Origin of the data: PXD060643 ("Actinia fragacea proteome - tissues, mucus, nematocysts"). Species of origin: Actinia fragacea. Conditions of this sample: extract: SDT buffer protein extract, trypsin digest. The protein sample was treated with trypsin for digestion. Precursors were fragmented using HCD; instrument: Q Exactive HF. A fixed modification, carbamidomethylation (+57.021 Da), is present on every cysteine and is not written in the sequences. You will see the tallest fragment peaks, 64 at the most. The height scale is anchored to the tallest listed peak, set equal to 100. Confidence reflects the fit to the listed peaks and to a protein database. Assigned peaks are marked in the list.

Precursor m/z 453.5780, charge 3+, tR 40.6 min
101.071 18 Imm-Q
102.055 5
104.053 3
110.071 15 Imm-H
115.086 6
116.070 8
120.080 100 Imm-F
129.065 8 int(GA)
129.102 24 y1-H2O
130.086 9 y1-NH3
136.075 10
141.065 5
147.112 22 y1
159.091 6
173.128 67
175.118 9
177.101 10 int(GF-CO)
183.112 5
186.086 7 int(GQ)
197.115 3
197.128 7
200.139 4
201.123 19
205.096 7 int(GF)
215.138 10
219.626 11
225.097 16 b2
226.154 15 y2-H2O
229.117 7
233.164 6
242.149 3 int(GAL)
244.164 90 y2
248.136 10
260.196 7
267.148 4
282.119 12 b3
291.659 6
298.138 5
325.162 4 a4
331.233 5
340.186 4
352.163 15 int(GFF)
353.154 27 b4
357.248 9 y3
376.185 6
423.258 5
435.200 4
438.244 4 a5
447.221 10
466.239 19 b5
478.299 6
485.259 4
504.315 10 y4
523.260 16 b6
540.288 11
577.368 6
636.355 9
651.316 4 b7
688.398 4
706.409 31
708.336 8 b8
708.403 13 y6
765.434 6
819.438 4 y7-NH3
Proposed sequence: SHGALGQGFFIPK (99%)
Mods: none | Molecular formula: C64H95N17O16 | Monoisotopic mass: 1357.7143 Da | Error: -1.5 ppm | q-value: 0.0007 | Order not shown by the fragments: S1-H2